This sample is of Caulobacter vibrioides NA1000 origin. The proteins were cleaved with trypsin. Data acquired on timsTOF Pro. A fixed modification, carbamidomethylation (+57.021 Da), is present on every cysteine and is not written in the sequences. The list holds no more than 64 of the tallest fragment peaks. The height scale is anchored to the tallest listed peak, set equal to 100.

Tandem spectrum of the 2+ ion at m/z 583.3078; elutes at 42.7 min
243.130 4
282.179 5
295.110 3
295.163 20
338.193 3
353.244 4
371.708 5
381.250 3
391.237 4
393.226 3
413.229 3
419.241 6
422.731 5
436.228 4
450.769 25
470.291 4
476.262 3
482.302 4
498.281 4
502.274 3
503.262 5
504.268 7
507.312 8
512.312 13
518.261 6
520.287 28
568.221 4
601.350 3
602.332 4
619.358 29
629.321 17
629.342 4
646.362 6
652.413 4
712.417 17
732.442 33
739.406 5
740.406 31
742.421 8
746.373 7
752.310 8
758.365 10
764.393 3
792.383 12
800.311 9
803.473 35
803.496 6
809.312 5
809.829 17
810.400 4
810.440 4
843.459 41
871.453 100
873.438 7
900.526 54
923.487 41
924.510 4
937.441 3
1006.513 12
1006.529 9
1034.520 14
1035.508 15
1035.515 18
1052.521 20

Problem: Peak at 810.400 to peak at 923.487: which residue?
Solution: The residue matching the gap of 113.087 is leucine or isoleucine (L/I), residue mass 113.084.

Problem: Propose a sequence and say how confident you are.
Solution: IEIRPMMYL
Est. probability: 0.99
Alternative assignments: nothing close

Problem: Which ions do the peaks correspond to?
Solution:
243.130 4 b2
282.179 5 ?
295.110 3 ?
295.163 20 y2
338.193 3 ?
353.244 4 ?
371.708 5 ?
381.250 3 ?
391.237 4 ?
393.226 3 ?
413.229 3 ?
419.241 6 ?
422.731 5 ?
436.228 4 b7^2+
450.769 25 ?
470.291 4 ?
476.262 3 ?
482.302 4 ?
498.281 4 IRPM internal
502.274 3 ?
503.262 5 ?
504.268 7 ?
507.312 8 ?
512.312 13 b4
518.261 6 y8-NH3^2+
520.287 28 ?
568.221 4 ?
601.350 3 ?
602.332 4 ?
619.358 29 ?
629.321 17 ?
629.342 4 ?
646.362 6 ?
652.413 4 ?
712.417 17 a6
732.442 33 ?
739.406 5 ?
740.406 31 b6
742.421 8 ?
746.373 7 ?
752.310 8 ?
758.365 10 ?
764.393 3 ?
792.383 12 ?
800.311 9 ?
803.473 35 ?
803.496 6 ?
809.312 5 ?
809.829 17 ?
810.400 4 y6
810.440 4 ?
843.459 41 a7
871.453 100 b7
873.438 7 ?
900.526 54 ?
923.487 41 y7
924.510 4 ?
937.441 3 ?
1006.513 12 a8
1006.529 9 ?
1034.520 14 b8
1035.508 15 y8-NH3
1035.515 18 ?
1052.521 20 y8

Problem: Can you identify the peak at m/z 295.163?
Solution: You are looking at y2 at m/z 295.163, which corresponds to the last 2 residues (YL), charge 1+.